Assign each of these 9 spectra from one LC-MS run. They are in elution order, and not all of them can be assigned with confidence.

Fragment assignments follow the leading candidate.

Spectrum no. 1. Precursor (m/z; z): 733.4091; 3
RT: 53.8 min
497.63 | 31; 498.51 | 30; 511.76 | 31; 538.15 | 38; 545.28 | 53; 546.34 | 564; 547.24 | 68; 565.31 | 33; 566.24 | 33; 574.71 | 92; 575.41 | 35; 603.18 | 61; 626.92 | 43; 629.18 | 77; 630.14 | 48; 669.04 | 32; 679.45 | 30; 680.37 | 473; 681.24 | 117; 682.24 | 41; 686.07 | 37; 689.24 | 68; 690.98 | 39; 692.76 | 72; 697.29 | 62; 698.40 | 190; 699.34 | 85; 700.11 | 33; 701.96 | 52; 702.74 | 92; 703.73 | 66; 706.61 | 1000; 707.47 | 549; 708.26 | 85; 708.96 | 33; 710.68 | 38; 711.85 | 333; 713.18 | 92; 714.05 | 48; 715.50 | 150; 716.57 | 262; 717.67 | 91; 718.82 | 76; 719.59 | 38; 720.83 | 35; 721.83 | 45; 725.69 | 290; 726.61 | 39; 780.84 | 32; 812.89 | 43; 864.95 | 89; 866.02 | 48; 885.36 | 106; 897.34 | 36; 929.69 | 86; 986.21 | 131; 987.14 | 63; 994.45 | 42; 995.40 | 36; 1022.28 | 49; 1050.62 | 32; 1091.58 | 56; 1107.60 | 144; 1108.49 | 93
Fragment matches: 546.34 is y10++ | 680.37 is b13++ | 701.96 is y13++ | 864.95 is y16++ | 929.69 is y17++ | 986.21 is y18++ | 1091.58 is y10 | 1107.60 is b10 | 1108.49 is b10 iso1
Match: (+57.02)-VALEGLRPTIPPGISPHVC(+57.02)K [very weak, 35%]

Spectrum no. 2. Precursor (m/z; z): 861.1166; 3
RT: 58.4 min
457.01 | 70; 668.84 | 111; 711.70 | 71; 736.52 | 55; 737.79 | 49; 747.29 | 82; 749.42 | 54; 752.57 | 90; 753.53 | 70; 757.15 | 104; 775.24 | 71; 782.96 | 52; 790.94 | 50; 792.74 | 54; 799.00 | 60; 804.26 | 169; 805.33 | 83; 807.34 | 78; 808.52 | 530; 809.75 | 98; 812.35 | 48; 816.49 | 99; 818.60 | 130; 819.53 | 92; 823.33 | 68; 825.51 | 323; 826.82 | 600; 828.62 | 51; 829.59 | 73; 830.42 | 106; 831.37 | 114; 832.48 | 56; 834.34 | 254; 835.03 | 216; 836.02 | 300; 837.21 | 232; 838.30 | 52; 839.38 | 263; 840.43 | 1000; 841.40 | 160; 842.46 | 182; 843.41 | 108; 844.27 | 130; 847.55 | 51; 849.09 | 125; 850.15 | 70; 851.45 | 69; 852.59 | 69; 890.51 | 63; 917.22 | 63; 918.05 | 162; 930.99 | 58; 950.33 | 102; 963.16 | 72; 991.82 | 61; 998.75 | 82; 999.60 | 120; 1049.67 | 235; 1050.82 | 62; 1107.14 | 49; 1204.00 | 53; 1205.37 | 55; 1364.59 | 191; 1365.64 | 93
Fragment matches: 457.01 is y8++ | 668.84 is y12++ | 747.29 is b7 | 804.26 is y21+++ | 835.03 is b15++ | 840.43 is y15-NH3++ or y15-H2O++ | 849.09 is y15++ | 1049.67 is y18++
Match: AVAQLTYHSLC(+57.02)PPDDLANRGLLR picked at isotope +1 [strong, 90%]
Molecular formula: C112H182N34O34S
Calculated mass: 2579.3278 Da

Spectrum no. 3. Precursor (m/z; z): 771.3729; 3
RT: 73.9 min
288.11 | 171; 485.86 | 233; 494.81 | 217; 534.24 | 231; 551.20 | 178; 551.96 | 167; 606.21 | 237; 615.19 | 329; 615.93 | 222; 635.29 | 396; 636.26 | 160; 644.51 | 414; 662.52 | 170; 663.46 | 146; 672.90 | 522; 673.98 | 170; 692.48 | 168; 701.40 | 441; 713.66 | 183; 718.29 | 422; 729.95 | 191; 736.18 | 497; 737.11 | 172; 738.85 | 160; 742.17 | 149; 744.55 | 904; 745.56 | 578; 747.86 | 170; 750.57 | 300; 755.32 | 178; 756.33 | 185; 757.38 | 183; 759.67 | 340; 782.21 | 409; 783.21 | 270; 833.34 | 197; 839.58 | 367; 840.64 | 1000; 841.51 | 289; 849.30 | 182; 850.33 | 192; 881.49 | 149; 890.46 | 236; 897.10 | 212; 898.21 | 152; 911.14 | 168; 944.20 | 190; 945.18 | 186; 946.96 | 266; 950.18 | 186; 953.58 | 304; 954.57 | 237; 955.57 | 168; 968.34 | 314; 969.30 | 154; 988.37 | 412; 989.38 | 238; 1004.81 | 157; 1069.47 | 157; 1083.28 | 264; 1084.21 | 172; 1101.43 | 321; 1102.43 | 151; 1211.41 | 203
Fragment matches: 288.11 is y2 | 494.81 is b8++ | 534.24 is y4 | 551.20 is b9++ | 606.21 is y10++ or b10-H2O++ | 615.19 is b10++ | 635.29 is y5 | 636.26 is y5 iso1 | 672.90 is b11++ | 701.40 is b12++ | 782.21 is y6 | 839.58 is b14++ | 911.14 is y7 | 968.34 is y8 | 969.30 is y8 iso1 | 988.37 is b8 | 989.38 is b8 iso1 | 1069.47 is b18++ | 1083.28 is y9 | 1084.21 is y9 iso1 | 1101.43 is b9 | 1102.43 is b9 iso1 | 1211.41 is y10
Match: (+57.02)-C(+57.02)SVIRDSLLQDGEFTMDLR [weak, 50%]; else C(+57.02)SVIRD(+57.02)SLLQDGEFTMDLR [very weak, 5%]

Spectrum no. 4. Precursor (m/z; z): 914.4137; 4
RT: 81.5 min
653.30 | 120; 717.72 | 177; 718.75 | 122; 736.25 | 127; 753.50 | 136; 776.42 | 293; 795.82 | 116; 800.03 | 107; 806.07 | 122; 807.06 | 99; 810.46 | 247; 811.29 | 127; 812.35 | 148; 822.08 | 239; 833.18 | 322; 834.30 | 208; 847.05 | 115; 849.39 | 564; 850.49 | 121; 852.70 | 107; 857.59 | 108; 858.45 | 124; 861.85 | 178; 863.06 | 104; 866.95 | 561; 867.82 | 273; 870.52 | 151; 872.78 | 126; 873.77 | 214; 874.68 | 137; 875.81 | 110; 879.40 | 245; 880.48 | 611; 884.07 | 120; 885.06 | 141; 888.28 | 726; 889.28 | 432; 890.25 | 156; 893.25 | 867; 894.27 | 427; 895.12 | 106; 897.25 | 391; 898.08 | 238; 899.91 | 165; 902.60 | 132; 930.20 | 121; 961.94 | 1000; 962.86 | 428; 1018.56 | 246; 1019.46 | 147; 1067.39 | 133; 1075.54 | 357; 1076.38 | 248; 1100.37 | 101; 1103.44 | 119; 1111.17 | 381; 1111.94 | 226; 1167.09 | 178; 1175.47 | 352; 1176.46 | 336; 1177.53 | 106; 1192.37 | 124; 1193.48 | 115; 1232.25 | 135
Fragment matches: none made
Match: unidentified

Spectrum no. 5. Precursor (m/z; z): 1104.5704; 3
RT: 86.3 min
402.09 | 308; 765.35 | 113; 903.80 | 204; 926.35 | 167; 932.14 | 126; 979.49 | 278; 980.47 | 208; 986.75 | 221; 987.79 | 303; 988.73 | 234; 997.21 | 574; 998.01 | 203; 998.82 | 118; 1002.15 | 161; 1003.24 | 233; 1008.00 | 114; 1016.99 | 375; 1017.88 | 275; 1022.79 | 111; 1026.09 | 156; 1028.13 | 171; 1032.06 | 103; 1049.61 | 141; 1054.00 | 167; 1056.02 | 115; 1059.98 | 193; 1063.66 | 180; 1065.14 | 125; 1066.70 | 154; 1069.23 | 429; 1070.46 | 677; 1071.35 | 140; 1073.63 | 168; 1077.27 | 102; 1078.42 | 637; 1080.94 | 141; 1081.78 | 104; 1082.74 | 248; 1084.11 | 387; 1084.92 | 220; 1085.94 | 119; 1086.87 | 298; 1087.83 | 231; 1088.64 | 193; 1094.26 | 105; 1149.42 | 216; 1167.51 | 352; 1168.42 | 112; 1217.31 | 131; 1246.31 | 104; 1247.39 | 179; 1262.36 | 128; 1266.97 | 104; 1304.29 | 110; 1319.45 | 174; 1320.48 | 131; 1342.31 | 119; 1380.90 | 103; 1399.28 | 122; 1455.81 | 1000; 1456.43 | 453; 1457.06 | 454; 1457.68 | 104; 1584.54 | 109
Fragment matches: 402.09 is y4 | 979.49 is b8 | 980.47 is b8 iso1 | 997.21 is y18++ | 1149.42 is y10 | 1167.51 is y21++ | 1262.36 is y11 | 1319.45 is b11 | 1320.48 is b11 iso1 | 1342.31 is b23++ | 1399.28 is b24++ | 1455.81 is b25++
Match: (+57.02)-RVYGSFLVNPEPGYNVSLLYDLENLPASK [very weak, 35%]

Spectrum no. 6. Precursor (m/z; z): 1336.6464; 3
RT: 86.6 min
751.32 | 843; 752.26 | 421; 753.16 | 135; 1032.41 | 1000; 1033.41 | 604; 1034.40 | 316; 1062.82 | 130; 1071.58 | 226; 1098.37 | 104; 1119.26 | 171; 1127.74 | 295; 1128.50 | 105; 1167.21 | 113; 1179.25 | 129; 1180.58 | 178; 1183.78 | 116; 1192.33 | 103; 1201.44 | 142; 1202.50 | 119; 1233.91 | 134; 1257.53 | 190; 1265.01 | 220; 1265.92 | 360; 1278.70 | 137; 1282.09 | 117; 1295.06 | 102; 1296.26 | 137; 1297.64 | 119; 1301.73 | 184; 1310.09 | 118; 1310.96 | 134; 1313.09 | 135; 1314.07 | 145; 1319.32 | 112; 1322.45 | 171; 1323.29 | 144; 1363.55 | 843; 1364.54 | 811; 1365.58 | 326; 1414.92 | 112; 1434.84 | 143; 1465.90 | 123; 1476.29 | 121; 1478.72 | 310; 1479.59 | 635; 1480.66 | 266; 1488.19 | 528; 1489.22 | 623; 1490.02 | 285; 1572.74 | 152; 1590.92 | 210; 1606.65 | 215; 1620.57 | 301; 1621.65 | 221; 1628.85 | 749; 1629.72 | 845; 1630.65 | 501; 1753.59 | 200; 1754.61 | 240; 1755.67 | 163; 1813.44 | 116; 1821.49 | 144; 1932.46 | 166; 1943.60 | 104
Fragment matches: 751.32 is y7 | 752.26 is y7 iso1 | 1032.41 is y10 | 1098.37 is y21++ | 1127.74 is b19++ | 1201.44 is b20++ | 1265.01 is b21++ | 1282.09 is y34+++ | 1322.45 is b22++ | 1363.55 is y13 | 1364.54 is y13 iso1 | 1414.92 is b24++ | 1478.72 is y14 | 1488.19 is b25++ | 1606.65 is y15 | 1628.85 is b28++
Match: YLNQDYETLRNEC(+57.02)LEAGALFQDPSFPALPSSLGYK picked at isotope +1 [strong, 85%]
Molecular formula: C180H268N44O58S
Calculated mass: 4005.9095 Da

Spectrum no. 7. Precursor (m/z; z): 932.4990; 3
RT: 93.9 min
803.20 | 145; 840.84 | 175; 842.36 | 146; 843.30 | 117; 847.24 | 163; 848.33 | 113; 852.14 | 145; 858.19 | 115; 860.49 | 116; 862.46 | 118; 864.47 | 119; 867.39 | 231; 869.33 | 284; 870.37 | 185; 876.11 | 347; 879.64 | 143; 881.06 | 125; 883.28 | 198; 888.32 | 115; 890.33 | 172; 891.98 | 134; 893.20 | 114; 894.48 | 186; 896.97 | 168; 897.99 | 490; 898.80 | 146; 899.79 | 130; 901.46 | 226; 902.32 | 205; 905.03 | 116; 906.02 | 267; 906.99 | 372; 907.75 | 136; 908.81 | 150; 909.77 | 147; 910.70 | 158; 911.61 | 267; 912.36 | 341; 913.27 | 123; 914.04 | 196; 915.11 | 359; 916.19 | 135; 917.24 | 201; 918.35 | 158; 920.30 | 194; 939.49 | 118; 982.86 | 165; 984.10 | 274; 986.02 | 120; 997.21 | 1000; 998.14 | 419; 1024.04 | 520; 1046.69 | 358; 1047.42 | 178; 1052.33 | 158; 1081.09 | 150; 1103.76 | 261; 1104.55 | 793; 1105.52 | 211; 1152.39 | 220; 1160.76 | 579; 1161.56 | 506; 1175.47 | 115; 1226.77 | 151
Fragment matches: 876.11 is y24+++ | 939.49 is y17++ | 997.21 is y18++ | 1046.69 is y19++ | 1104.55 is y20++ | 1160.76 is y21++
Match: GISSMLDVN(+0.98)GLFSLAHITQLVLSHNK [weak, 45%]

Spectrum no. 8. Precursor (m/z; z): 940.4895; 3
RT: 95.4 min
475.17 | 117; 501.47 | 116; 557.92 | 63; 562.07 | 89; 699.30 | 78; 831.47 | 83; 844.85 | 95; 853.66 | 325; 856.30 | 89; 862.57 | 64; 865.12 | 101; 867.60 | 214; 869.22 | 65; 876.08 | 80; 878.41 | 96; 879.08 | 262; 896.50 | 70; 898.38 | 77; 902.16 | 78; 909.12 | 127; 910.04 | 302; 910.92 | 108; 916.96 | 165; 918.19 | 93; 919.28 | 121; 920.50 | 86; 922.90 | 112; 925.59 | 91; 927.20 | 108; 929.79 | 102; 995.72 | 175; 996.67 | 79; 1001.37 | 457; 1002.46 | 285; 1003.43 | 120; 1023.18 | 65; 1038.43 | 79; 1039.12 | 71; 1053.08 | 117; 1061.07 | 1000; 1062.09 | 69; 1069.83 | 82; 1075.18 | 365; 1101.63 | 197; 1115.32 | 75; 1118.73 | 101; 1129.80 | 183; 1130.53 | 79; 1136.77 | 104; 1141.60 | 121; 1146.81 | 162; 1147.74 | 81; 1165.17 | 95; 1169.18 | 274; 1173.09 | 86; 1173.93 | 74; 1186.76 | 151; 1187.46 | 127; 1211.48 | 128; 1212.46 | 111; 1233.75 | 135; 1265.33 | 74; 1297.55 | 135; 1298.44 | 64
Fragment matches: 475.17 is y4 | 501.47 is y9++ | 557.92 is y10++ | 853.66 is b14++ | 865.12 is y15++ | 910.04 is b15++ | 995.72 is y17++ | 1001.37 is y9 | 1002.46 is y9 iso1 | 1129.80 is b19++ | 1173.09 is b20++
Match: NLEVLNFFNN(+0.98)QIEELPTQISSLQK [very weak, 20%]; else NLEVLNFFNNQ(+0.98)IEELPTQISSLQK [very weak, 15%]; else N(+0.98)LEVLNFFNNQIEELPTQISSLQK [very weak, 15%]; else NLEVLN(+0.98)FFNNQIEELPTQISSLQK [very weak, 10%]

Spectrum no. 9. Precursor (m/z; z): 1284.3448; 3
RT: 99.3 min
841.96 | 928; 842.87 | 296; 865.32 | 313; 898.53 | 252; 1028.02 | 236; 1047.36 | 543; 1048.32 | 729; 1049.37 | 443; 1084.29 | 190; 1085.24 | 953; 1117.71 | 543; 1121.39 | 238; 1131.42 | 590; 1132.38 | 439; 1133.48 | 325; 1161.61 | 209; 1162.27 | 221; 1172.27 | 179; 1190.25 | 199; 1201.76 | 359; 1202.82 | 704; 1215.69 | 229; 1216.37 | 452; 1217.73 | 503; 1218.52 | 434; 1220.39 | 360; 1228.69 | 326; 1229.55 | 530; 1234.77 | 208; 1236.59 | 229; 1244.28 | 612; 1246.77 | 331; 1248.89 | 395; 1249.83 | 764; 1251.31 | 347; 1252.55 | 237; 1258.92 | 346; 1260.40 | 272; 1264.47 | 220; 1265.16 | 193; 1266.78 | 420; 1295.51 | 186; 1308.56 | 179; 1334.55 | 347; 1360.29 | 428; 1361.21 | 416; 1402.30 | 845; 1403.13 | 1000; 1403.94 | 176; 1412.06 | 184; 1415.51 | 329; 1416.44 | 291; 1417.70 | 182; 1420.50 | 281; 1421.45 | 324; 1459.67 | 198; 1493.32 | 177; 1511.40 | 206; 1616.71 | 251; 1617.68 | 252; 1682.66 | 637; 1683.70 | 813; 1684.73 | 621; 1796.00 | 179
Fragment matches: 841.96 is y16++ | 898.53 is y17++ | 1028.02 is b18++ | 1047.36 is b9 | 1084.29 is b19++ | 1117.71 is y21++ | 1131.42 is y10 | 1132.38 is y10 iso1 | 1161.61 is b21++ | 1215.69 is y23++ | 1244.28 is y11 | 1246.77 is b23++ | 1360.29 is b25++ | 1402.30 is y26++ | 1415.51 is y13 | 1416.44 is y13 iso1 | 1420.50 is b12 | 1616.71 is b14 | 1617.68 is b14 iso1 | 1682.66 is y16 | 1683.70 is y16 iso1 | 1796.00 is b33++ or y17
Match: FGIRDDMVLPFEPVPVLEIPGIGNLPAVTVC(+57.02)DELK picked at isotope +1 [strong, 90%]
Molecular formula: C176H281N41O51S2
Calculated mass: 3849.0097 Da

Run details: Proteins were proteolysed with trypsin. Fragmentation by CID. Fragment masses are of low resolution, good to about 0.5 m/z.